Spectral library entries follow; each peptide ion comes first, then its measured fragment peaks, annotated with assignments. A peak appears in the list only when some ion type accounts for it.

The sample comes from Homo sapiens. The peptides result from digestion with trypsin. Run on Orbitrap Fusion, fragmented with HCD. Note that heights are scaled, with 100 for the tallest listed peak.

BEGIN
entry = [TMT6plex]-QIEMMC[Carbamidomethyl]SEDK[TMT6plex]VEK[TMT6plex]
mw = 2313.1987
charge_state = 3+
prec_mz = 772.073
ProductMz	Relative	Annotation
230.170	100	whole tag
330.232	12	a1
358.228	35	b1
376.275	25	y1
471.312	11	b2
481.325	33	y4++
505.318	15	y2
600.354	21	b3
604.387	9	y3
731.395	15	b4
792.415	5	y9++
857.926	7	y10++
862.433	8	b5
922.445	7	y11++
978.989	14	y12++
1353.571	15	b9
END
Assignment confidence: very strong

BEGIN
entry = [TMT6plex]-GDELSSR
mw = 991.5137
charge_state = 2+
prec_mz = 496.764
ProductMz	Relative	Annotation
158.092	31	y1-NH3
175.119	89	y1
230.170	100	whole tag
245.125	10	y2-NH3
332.155	8	y3-NH3
402.215	24	b2
462.264	12	y4
487.756	18	parent-H2O++
503.264	13	a3
531.261	46	b3
591.307	23	y5
644.345	22	b4
731.377	12	b5
818.396	14	b6
END
Assignment confidence: strong

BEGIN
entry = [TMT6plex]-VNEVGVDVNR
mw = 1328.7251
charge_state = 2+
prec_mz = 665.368
ProductMz	Relative	Annotation
158.092	9	y1-NH3
175.118	64	y1
230.169	100	whole tag
244.092	7	internal-NE
272.132	23	y2-NH3
289.162	10	y2
301.242	31	a1
329.238	23	b1
371.200	14	y3-NH3
388.229	77	y3
443.281	12	b2
503.254	8	y4
544.331	11	a3
572.320	38	b3
656.859	10	parent-NH3++
659.344	12	y6
671.389	23	b4
728.413	27	b5
758.410	19	y7
827.477	10	b6
887.460	7	y8
942.508	57	b7
984.474	6	y9-NH3
1001.498	26	y9
1041.565	6	b8
END
Assignment confidence: very strong

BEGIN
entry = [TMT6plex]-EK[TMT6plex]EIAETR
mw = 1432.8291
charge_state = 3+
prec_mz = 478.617
ProductMz	Relative	Annotation
158.092	35	y1-NH3
175.118	85	y1
230.170	70	whole tag
259.139	14	y2-NH3
276.166	100	y2
423.258	45	b3++
515.318	34	b5++
579.841	46	b6++
589.331	11	y5
END
Assignment confidence: very strong

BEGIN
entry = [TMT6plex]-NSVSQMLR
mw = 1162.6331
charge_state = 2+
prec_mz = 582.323
ProductMz	Relative	Annotation
158.092	22	y1-NH3
175.118	100	y1
216.098	15	internal-SQ
230.170	71	whole tag
271.176	25	y2-NH3
288.202	9	y2
316.219	7	a1
344.212	18	b1
402.213	6	y3-NH3
403.245	7	a2
431.245	25	b2
502.315	7	a3
530.313	28	b3
573.317	10	parent-H2O++
573.810	11	parent-NH3++
599.335	15	b4-H2O
617.344	24	b4
717.410	15	a5
727.392	15	b5-H2O
733.405	7	y6
745.403	72	b5
820.434	22	y7
848.446	9	a6
876.443	30	b6
END
Assignment confidence: very strong